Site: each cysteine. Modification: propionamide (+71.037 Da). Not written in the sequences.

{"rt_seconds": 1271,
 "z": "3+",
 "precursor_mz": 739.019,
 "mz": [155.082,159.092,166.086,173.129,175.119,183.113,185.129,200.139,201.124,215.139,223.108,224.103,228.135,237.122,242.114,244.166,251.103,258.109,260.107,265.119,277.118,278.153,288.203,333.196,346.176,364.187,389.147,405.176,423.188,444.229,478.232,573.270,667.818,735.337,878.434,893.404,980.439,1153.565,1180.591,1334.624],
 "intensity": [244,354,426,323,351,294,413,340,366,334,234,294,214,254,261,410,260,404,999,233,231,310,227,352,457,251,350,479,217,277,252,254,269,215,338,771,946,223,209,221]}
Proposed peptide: YSILSESTPGSLSGTEQAEMK, probability 90%
Calculated mass: 2214.0362 Da | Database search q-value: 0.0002 | Organism: Homo sapiens | Order taken from the database: Y1-S2, L4-T8, P9-L12, G14-T15, E16-Q17, A18-E19, M20-K21
Fragment matches: a2 at 223.108 | internal-PGS-H2O at 224.103 | internal-PGS at 242.114 | b2 at 251.103 | y2 at 278.153 | b3-H2O at 346.176 | b3 at 364.187 | y4 at 478.232 | y13(2+) at 667.818 | y6 at 735.337 | y8 at 893.404 | y9 at 980.439 | y13 at 1334.624

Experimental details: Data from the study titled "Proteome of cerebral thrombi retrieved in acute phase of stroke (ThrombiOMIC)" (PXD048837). The sample was sourced from Homo sapiens. The sample: material: cerebral thrombus; clinical group: acute ischemic stroke with large vessel occlusion; treatment: mechanical thrombectomy; extract: gel portion 130-40 kDa, in-gel tryptic digest. Proteins were cut into peptides with trypsin. Tandem mass spectra were obtained on Q Exactive by means of HCD fragmentation.